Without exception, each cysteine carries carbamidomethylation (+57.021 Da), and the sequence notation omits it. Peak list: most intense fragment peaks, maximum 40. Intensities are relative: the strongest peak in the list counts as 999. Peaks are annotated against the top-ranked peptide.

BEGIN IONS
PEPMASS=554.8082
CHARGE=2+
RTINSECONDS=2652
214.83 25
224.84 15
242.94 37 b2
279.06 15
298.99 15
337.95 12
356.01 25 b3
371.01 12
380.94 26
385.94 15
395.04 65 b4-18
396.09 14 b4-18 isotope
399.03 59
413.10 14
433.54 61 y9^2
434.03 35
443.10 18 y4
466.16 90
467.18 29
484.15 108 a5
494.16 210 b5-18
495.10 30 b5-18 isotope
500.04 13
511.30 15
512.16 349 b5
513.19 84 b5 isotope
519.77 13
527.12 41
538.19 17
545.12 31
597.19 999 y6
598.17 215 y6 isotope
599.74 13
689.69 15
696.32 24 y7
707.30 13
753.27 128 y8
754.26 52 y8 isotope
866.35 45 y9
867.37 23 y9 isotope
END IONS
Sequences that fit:
1. ELIGVPGGPNR (very strong, 99%)
PTMs: none
Theoretical neutral mass: 1107.6037 Da
Matched intensity: 82%
Neutral mass: 1107.602 Da
Residues the ladder does not order: E1-L2, P6-G7, G8-R11

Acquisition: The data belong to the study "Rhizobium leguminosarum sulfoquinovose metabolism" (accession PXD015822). The sample under study is from Rhizobium cf. leguminosarum. Sample details: material: whole cell lysate; treatment: sulfoquinovose. Digestion: trypsin. Instrument: LTQ Orbitrap Elite (fragmentation by CID). Fragments were measured at unit resolution, so match them within 0.5 m/z.